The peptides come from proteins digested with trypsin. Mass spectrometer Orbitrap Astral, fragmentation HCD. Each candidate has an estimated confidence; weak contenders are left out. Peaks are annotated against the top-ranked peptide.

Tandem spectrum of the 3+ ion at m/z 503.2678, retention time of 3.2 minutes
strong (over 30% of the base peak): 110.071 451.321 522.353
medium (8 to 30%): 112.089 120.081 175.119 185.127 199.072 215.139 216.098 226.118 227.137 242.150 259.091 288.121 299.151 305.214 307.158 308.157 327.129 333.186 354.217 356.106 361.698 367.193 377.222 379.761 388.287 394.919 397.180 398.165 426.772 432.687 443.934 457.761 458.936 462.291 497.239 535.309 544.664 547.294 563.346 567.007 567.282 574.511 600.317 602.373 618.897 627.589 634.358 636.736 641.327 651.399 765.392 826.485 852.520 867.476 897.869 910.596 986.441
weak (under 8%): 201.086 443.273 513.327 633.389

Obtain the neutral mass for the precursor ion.
1506.782 Da, from (m/z − 1.00728) × 3.

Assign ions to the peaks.
451.32 y1; 522.35 y2; 651.40 y3; 867.48 y5; 227.14 b2; 641.33 b6; 986.44 b9; 633.39 y3-18; 288.12 int(ASE); 305.21 whole tag

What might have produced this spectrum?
{"[Acetyl]-ALQSQASEEAK[TMTpro]": "98%"}

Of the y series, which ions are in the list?
y1, y2, y3 and y5.

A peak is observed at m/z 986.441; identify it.
The annotation at m/z 986.441 is b9, which stands for the first 9 residues (ALQSQASEE), charge 1+.

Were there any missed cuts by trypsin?
None were missed.